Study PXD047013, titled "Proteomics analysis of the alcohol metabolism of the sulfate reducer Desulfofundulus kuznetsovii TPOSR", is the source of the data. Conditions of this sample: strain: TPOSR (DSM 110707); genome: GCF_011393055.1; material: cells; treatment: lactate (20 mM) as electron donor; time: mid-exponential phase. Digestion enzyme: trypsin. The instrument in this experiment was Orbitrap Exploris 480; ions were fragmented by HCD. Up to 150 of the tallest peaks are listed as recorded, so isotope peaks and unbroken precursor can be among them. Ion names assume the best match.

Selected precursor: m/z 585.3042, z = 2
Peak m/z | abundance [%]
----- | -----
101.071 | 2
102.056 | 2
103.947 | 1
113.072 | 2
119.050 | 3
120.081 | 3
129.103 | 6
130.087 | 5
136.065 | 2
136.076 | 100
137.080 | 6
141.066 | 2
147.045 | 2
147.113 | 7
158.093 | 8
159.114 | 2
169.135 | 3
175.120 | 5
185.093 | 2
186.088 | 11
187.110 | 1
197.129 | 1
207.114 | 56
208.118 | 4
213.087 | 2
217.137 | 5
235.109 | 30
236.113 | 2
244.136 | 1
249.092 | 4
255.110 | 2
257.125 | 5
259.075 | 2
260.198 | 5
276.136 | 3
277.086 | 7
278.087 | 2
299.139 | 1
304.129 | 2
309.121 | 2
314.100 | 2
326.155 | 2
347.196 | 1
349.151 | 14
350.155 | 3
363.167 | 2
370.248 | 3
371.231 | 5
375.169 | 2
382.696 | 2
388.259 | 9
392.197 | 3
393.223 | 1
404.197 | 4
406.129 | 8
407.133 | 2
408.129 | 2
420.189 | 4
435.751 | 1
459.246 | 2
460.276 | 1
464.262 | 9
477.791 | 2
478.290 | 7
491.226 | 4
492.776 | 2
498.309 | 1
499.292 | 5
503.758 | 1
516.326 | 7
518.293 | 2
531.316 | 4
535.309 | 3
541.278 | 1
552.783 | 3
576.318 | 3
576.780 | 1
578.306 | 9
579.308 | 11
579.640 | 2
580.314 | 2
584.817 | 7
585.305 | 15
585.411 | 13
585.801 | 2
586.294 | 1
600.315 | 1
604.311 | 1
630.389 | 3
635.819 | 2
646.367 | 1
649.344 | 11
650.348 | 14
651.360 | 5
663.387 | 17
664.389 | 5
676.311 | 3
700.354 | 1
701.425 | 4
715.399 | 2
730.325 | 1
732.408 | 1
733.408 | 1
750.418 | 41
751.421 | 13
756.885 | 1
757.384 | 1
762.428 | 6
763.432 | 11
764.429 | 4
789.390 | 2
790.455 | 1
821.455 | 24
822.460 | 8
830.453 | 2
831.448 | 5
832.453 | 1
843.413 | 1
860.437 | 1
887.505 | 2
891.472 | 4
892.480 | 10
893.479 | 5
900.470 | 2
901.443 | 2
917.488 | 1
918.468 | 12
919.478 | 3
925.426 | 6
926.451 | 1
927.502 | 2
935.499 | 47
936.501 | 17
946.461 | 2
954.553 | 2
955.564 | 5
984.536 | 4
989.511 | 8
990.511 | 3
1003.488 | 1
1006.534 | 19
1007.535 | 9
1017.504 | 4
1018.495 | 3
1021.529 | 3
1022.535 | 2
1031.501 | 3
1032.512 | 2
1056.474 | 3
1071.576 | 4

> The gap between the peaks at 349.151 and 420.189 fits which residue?
It works out to 71.038, which fits alanine (A) (residue mass 71.037).

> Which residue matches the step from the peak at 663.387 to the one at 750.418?
The spacing of 87.031 matches serine (S), whose residue mass is 87.032.

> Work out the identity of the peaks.
* 147.113 = y1
* 260.198 = y2
* 388.259 = y3
* 663.387 = y5
* 750.418 = y6
* 821.455 = y7
* 935.499 = y8
* 1006.534 = y9
* 235.109 = b2
* 349.151 = b3
* 420.189 = b4
* 129.103 = y1-18
* 130.087 = y1-17
* 370.248 = y3-18
* 371.231 = y3-17
* 498.309 = y4-18
* 499.292 = y4-17
* 732.408 = y6-18
* 917.488 = y8-18
* 918.468 = y8-17
* 459.246 = y8-18^2
* 989.511 = y9-17
* 207.114 = a2
* 392.197 = a4
* 585.305 = prec^2
* 158.093 = AN-28 internal
* 186.088 = AN internal
* 257.125 = QQ internal
* 276.136 = FQ internal
* 363.167 = SFQ internal
* 404.197 = FQQ internal
* 491.226 = SFQQ internal
* 101.071 = immonium Q
* 120.081 = immonium F
* 136.076 = immonium Y
* 137.080 = immonium Y iso1
* 208.118 = a2 iso1
* 236.113 = b2 iso1
* 350.155 = b3 iso1
* 585.801 = prec^2 iso1
* 664.389 = y5 iso1
* 751.421 = y6 iso1
* 822.460 = y7 iso1
* 919.478 = y8-17 iso1
* 936.501 = y8 iso1
* 990.511 = y9-17 iso1
* 1007.535 = y9 iso1

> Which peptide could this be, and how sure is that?
YANASFQQLK - 99%

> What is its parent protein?
TIGR02677 family protein (SAMN02745219_02385, A0A1M6IP85, Desulfofundulus thermosubterraneus), residues 292 to 301.

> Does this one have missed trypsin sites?
No, none.